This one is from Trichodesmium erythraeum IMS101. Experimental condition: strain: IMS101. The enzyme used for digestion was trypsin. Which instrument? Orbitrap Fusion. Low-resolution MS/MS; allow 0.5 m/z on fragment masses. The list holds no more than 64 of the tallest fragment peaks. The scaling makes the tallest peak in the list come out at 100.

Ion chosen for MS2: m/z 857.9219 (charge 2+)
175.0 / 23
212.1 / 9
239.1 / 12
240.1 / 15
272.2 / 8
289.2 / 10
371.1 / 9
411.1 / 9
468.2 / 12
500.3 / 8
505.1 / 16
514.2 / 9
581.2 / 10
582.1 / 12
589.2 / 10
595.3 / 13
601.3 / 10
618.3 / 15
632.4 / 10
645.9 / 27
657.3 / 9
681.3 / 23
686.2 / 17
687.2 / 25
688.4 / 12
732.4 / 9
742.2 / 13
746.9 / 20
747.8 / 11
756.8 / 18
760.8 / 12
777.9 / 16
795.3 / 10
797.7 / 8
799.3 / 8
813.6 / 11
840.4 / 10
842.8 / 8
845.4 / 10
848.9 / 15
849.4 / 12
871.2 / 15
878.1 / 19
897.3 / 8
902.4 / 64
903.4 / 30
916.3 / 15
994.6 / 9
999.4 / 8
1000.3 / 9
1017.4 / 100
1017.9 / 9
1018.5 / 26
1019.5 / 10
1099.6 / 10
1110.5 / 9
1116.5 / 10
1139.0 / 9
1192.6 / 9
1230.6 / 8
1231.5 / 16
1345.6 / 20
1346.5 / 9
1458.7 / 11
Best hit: QQIDNVN(+0.98)GNLINTDR (prob. 0.95)
Molecular formula: C69H115N23O28 | Calculated mass: 1713.8282 Da | Precursor mass error: +0.6 ppm | Cleavages seen: 10 of 14 | Species: Trichodesmium erythraeum | Measured neutral mass: 1713.829 Da | Order not shown by the fragments: N9-L10, N12-D14
Ions assigned:
175.0 / 23 = y1
212.1 / 9 = unassigned
239.1 / 12 = b2-H2O
240.1 / 15 = b2-NH3
272.2 / 8 = y2-H2O
289.2 / 10 = unassigned
371.1 / 9 = unassigned
411.1 / 9 = unassigned
468.2 / 12 = b4-NH3
500.3 / 8 = y9-H2O++
505.1 / 16 = y4
514.2 / 9 = unassigned
581.2 / 10 = b5-H2O
582.1 / 12 = unassigned
589.2 / 10 = unassigned
595.3 / 13 = unassigned
601.3 / 10 = unassigned
618.3 / 15 = y5
632.4 / 10 = unassigned
645.9 / 27 = unassigned
657.3 / 9 = unassigned
681.3 / 23 = b6-NH3
686.2 / 17 = unassigned
687.2 / 25 = unassigned
688.4 / 12 = unassigned
732.4 / 9 = unassigned
742.2 / 13 = unassigned
746.9 / 20 = unassigned
747.8 / 11 = unassigned
756.8 / 18 = unassigned
760.8 / 12 = unassigned
777.9 / 16 = unassigned
795.3 / 10 = b7-H2O
797.7 / 8 = unassigned
799.3 / 8 = unassigned
813.6 / 11 = unassigned
840.4 / 10 = unassigned
842.8 / 8 = unassigned
845.4 / 10 = y7
848.9 / 15 = precursor-H2O++
849.4 / 12 = unassigned
871.2 / 15 = unassigned
878.1 / 19 = unassigned
897.3 / 8 = unassigned
902.4 / 64 = y8
903.4 / 30 = y8 isotope
916.3 / 15 = unassigned
994.6 / 9 = unassigned
999.4 / 8 = y9-H2O
1000.3 / 9 = unassigned
1017.4 / 100 = y9
1017.9 / 9 = unassigned
1018.5 / 26 = unassigned
1019.5 / 10 = unassigned
1099.6 / 10 = unassigned
1110.5 / 9 = unassigned
1116.5 / 10 = y10
1139.0 / 9 = unassigned
1192.6 / 9 = b11-H2O
1230.6 / 8 = y11
1231.5 / 16 = unassigned
1345.6 / 20 = y12
1346.5 / 9 = y12 isotope
1458.7 / 11 = y13